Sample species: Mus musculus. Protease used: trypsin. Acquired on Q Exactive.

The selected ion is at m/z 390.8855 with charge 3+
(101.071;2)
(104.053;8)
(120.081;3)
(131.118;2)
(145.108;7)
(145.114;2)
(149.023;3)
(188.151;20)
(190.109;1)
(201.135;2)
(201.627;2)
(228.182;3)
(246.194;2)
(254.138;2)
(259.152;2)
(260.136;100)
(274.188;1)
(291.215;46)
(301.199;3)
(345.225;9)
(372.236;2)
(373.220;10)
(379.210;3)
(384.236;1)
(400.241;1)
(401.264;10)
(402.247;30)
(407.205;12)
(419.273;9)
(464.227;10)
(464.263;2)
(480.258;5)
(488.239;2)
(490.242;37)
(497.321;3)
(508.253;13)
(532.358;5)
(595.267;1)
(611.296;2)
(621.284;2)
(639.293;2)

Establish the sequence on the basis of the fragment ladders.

Charge 3+ and m/z 390.8855 put the neutral mass of the precursor at 1169.635 Da.

Take water plus a proton (19.018) as the start and read the y series from the C-terminus:
y1 291.215: +272.197 = K(+144.10)
y2 419.273: +128.058 = Q
y3 532.358: +113.085 = L/I
From the final y ion to the full peptide (MH+): 638.28 = an open gap

b series from the N-terminal end, starting value H+ (1.007):
b1 260.136: +259.129 = D with the terminal +144.10
b2 407.205: +147.069 = F
b3 508.253: +101.048 = T
b4 639.293: +131.040 = M
MH+ less water exceeds the last b ion by 513.34, corresponding to an open gap

The matched peptide is [iTRAQ4plex]-DFTMLQK[iTRAQ4plex], calculated mass 1169.636 Da. Note that the steps do not separate L from I.

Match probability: 0.99
Peak labels:
- 291.22: y1
- 419.27: y2
- 532.36: y3
- 260.14: b1
- 407.21: b2
- 508.25: b3
- 639.29: b4
- 274.19: y1-NH3
- 401.26: y2-H2O
- 402.25: y2-NH3
- 201.63: y2-NH3^2
- 490.24: b3-H2O
- 621.28: b4-H2O
- 379.21: a2
- 480.26: a3
- 611.30: a4
- 101.07: immonium Q
- 104.05: immonium M
- 120.08: immonium F
- 145.11: intact tag